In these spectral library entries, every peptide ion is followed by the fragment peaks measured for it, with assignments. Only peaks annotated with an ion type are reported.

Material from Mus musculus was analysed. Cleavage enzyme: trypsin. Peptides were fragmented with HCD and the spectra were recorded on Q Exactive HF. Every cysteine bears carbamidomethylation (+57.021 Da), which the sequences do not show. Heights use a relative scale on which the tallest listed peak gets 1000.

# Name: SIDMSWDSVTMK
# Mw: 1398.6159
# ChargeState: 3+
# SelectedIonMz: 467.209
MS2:
159.091 = 1000 [W immonium]
173.128 = 956 [a2]
129.102 = 661 [y1-H2O]
147.112 = 655 [y1]
130.087 = 544 [y1-NH3]
379.199 = 351 [y3]
316.149 = 307 [b3]
219.080 = 291 [int MS]
201.123 = 147 [b2]
278.152 = 138 [y2]
565.297 = 126 [y5]
159.113 = 102 [int SV-CO]
187.108 = 91 [int SV]
247.074 = 88 [int DM]
//
Match probability: 99%

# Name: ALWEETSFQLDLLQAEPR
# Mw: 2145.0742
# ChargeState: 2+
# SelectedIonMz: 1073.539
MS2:
159.091 = 1000 [W immonium]
272.170 = 805 [y2]
1054.582 = 341 [y9]
1416.738 = 320 [y12]
941.503 = 314 [y8]
1182.650 = 309 [y10]
1329.707 = 305 [y11]
1517.791 = 281 [y13]
120.080 = 278 [F immonium]
600.305 = 277 [y5]
316.128 = 256 [int WE]
175.118 = 255 [y1]
826.472 = 226 [y7]
472.250 = 221 [y4]
713.392 = 172 [y6]
401.215 = 161 [y3]
1646.828 = 147 [y14]
371.204 = 133 [b3]
500.251 = 127 [b4]
445.171 = 117 [int WEE]
157.134 = 71 [a2]
255.146 = 69 [y2-NH3]
185.128 = 64 [b2]
1775.882 = 63 [y15]
1165.621 = 56 [y10-NH3]
288.134 = 41 [int WE-CO]
259.092 = 40 [int EE]
799.366 = 36 [b7-H2O]
242.150 = 36 [int QL]
583.285 = 34 [y5-NH3]
454.247 = 30 [y4-H2O]
//
Match probability: 99%

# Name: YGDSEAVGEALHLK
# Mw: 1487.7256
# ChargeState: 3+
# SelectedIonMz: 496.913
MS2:
136.075 = 1000 [Y immonium]
767.438 = 578 [y7]
397.255 = 251 [y3]
129.102 = 229 [y1-H2O]
581.376 = 189 [y5]
288.118 = 165 [int SEA]
130.086 = 165 [y1-NH3]
147.112 = 157 [y1]
260.195 = 152 [y2]
314.097 = 131 [int DSE-H2O]
510.338 = 127 [y4]
866.509 = 113 [y8]
623.229 = 89 [b6]
336.118 = 83 [b3]
937.546 = 80 [y9]
332.108 = 77 [int DSE]
364.233 = 73 [int LHL]
322.187 = 71 [int ALH]
710.420 = 69 [y6]
270.108 = 69 [int SEA-H2O]
221.090 = 65 [b2]
//
Match probability: 99%

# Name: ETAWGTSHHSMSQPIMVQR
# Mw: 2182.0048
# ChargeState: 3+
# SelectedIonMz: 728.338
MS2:
743.419 = 1000 [y6]
159.091 = 967 [W immonium]
175.118 = 481 [y1]
213.086 = 477 [b2-H2O]
1176.579 = 342 [y10]
533.284 = 325 [y4]
284.123 = 311 [b3-H2O]
1313.635 = 213 [y11]
848.396 = 210 [y15²⁺]
183.149 = 179 [int PI-CO]
203.102 = 167 [a2]
958.512 = 167 [y8]
303.176 = 158 [y2]
1089.548 = 153 [y9]
231.096 = 133 [b2]
302.133 = 132 [b3]
372.216 = 125 [y6²⁺]
646.367 = 111 [y5]
402.243 = 105 [y3]
225.097 = 102 [int SH]
976.959 = 68 [y17²⁺]
941.446 = 68 [y16²⁺]
470.197 = 59 [b4-H2O]
230.128 = 55 [int AW-CO]
657.322 = 54 [y11²⁺]
839.397 = 52 [y15-H2O²⁺]
258.122 = 47 [int AW]
383.165 = 43 [int GTSH]
725.850 = 41 [y12²⁺]
173.092 = 41 [int TA]
211.142 = 38 [int PI]
819.887 = 36 [y14²⁺]
647.764 = 34 [b12-H2O²⁺]
538.731 = 34 [b10-H2O²⁺]
//
Match probability: 99%

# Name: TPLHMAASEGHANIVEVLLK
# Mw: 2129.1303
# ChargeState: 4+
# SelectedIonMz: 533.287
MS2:
147.112 = 1000 [y1]
129.102 = 774 [y1-H2O]
260.195 = 641 [y2]
130.086 = 631 [y1-NH3]
601.388 = 407 [y5]
449.249 = 358 [b4]
348.201 = 330 [int PLH]
373.277 = 328 [y3]
659.299 = 267 [b13²⁺]
171.112 = 249 [a2]
700.458 = 214 [y6]
472.345 = 211 [y4]
342.201 = 196 [int IVE]
927.582 = 176 [y8]
998.627 = 159 [y9]
651.320 = 85 [b6]
421.254 = 69 [a4]
580.294 = 67 [b5]
294.180 = 66 [b3-H2O]
199.107 = 65 [b2]
//
Match probability: 99%

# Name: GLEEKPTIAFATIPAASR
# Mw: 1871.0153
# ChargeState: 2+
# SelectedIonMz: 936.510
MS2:
1315.731 = 1000 [y13]
175.118 = 376 [y1]
171.112 = 329 [b2]
240.133 = 294 [int PAA]
1004.543 = 229 [y10]
300.154 = 216 [b3]
501.275 = 184 [y5]
143.117 = 178 [a2]
429.196 = 131 [b4]
933.519 = 107 [y9]
158.092 = 88 [y1-NH3]
786.441 = 78 [y8]
1117.632 = 65 [y11]
715.411 = 62 [y7]
391.193 = 61 [int AFAT]
1218.684 = 33 [y12]
557.293 = 27 [b5]
1297.720 = 27 [y13-H2O]
868.481 = 26 [b8]
1443.832 = 24 [y14]
129.113 = 23 [R immonium]
484.248 = 23 [y5-NH3]
722.417 = 21 [y14²⁺]
614.358 = 20 [y6]
//
Match probability: 99%